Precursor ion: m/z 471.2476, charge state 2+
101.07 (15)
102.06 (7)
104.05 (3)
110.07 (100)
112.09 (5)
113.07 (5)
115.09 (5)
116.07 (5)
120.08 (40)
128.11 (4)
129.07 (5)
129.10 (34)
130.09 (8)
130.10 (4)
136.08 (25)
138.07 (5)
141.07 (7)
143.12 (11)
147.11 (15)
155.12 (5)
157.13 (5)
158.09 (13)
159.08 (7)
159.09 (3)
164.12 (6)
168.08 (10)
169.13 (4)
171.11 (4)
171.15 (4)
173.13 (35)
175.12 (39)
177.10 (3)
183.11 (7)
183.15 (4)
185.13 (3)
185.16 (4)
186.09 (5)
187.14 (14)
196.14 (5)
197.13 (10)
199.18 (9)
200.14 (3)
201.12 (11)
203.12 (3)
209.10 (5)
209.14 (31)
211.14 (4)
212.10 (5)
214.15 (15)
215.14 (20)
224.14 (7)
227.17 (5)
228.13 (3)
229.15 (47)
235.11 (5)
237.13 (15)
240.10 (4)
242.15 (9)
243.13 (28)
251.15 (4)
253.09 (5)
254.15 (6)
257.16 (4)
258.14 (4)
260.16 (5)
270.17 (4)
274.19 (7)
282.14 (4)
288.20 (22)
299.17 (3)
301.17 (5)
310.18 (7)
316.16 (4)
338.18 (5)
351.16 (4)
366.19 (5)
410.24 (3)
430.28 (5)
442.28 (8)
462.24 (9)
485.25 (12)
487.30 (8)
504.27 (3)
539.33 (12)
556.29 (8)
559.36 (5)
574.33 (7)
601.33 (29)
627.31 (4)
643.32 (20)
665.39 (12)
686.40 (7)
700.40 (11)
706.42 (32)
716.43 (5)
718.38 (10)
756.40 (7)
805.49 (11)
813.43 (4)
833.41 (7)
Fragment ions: 175.12 [y1] | 338.18 [y2] | 485.25 [y3] | 556.29 [y4] | 643.32 [y5] | 756.40 [y6] | 813.43 [y7] | 186.09 [b2] | 299.17 [b3] | 168.08 [b2-18] | 282.14 [b3-17] | 101.07 [a1] | 158.09 [a2] | 462.24 [prec-18(2+)] | 258.14 [GIS internal] | 112.09 [imm(R-17)] | 120.08 [imm(F)] | 136.08 [imm(Y)]
Possible peptides:
- QGISAFYR 0.99
Modified residues: none
Elemental formula: C43H64N12O12
Precursor error: +4.2 ppm
Intensity explained: 22%
Bond coverage: 7 of 7
Taxon: Drosophila melanogaster

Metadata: The sample originates from Drosophila melanogaster. Proteins were digested with trypsin. The mass spectrometer used was Q Exactive, with HCD as the fragmentation method.